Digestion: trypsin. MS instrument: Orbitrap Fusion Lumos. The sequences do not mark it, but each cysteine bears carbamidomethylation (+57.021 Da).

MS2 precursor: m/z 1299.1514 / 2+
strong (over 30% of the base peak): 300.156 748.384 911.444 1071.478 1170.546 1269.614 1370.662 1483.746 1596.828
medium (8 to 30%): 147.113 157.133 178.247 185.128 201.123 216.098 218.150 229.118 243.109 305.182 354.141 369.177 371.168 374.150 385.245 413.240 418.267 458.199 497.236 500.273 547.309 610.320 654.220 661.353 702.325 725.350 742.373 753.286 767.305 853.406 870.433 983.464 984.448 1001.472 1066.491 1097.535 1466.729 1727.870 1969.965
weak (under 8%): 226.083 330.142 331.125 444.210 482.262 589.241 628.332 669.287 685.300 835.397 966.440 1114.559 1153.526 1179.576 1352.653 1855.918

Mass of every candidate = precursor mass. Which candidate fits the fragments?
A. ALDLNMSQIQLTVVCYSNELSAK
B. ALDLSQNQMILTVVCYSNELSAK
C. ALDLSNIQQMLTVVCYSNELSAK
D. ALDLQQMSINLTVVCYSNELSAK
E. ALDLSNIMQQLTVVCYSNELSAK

Option: B; peptide: ALDLSQNQMILTVVCYSNELSAK. Counting the matched b and y ions gives 18 for A, 26 for B, 19 for C, 18 for D and 20 for E.

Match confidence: 99%
Peak identities:
  147.113 y1
  157.133 a2
  185.128 b2
  201.123 y2-NH3
  216.098 int(SQ)
  218.150 y2
  229.118 int(LD)
  243.109 int(QN)
  300.156 b3
  305.182 y3
  330.142 int(SQN)
  331.125 int(SNE)
  371.168 int(QNQ)
  374.150 int(NQM)
  385.245 a4
  413.240 b4
  418.267 y4
  444.210 int(DLSQ)
  458.199 int(SQNQ)
  482.262 b5-H2O
  500.273 b5
  547.309 y5
  610.320 b6-H2O
  628.332 b6
  661.353 y6
  725.350 b7-NH3
  742.373 b7
  748.384 y7
  853.406 b8-NH3
  870.433 b8
  911.444 y8
  983.464 b9-H2O
  984.448 b9-NH3
  1001.472 b9
  1071.478 y9
  1097.535 b10-NH3
  1114.559 b10
  1153.526 y10-NH3
  1170.546 y10
  1269.614 y11
  1352.653 y12-H2O
  1370.662 y12
  1466.729 y13-NH3
  1483.746 y13
  1596.828 y14
  1727.870 y15
  1855.918 y16
  1969.965 y17